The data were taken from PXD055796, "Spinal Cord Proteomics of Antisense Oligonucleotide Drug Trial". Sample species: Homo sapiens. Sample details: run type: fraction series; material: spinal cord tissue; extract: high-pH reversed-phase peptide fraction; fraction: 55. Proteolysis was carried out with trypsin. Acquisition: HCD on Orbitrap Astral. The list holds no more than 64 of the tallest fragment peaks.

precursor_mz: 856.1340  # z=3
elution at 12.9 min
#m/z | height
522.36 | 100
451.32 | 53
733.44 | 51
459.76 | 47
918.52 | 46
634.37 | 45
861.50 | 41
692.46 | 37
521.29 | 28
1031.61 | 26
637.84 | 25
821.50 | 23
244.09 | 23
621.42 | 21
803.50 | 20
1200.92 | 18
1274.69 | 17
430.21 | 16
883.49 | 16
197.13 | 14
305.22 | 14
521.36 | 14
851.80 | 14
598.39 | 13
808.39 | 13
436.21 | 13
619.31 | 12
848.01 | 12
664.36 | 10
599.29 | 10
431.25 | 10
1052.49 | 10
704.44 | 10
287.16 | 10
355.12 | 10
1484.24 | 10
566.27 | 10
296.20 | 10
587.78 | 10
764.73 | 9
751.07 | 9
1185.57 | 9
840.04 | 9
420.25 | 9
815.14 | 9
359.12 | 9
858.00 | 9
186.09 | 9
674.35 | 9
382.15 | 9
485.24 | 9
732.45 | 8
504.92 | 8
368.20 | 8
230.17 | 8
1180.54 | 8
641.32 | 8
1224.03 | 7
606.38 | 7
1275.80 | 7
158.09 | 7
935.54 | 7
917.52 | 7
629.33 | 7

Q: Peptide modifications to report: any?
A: Yes, specifically a TMTpro tag on the N-terminus and a TMTpro tag on K19.

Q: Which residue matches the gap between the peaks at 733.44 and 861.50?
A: That is a gap of 128.06, so it matches glutamine (Q) (residue mass 128.06).

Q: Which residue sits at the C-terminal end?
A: Lysine, i.e. K.

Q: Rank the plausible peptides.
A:
1. (+304.21)-DTLVQGLNEAGDDLEAVAK(+304.21)	0.99

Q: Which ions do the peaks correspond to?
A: 522.36 -> y2, 451.32 -> y1, 733.44 -> b4, 918.52 -> b6, 634.37 -> b3, 861.50 -> b5, 692.46 -> y4, 521.29 -> b2, 1031.61 -> b7, 637.84 -> y10-H2O^2, 821.50 -> y5, 244.09 -> int(NE), 621.42 -> y3, 803.50 -> y5-H2O, 1274.69 -> b9, 305.22 -> whole tag, 420.25 -> b1, 359.12 -> int(AGDD), 186.09 -> int(QG), 606.38 -> a3, 158.09 -> int(QG-CO)